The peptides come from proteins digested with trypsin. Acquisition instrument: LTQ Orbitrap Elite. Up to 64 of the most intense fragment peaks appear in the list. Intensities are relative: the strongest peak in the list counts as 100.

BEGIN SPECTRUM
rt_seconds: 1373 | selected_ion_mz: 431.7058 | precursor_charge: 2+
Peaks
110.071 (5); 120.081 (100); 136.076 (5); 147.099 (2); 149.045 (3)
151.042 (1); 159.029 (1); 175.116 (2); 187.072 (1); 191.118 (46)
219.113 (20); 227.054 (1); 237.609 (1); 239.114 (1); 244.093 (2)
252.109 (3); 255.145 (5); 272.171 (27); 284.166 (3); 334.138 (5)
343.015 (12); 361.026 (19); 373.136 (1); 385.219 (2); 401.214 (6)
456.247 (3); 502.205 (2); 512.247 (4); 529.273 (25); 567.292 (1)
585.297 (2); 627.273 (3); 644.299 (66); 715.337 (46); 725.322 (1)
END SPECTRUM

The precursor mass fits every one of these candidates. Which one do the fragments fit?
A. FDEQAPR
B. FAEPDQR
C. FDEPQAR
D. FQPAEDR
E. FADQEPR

Final answer: E, FADQEPR. Matches among the b and y ions: 3 for A, 4 for B, 2 for C, 2 for D and 7 for E.

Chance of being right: 99%
Peak identities:
120.081 immonium F
187.072 internal AD
191.118 a2
219.113 b2
244.093 internal DQ
255.145 y2-NH3
272.171 y2
334.138 b3
373.136 internal DQE
401.214 y3
512.247 y4-NH3
529.273 y4
627.273 y5-NH3
644.299 y5
715.337 y6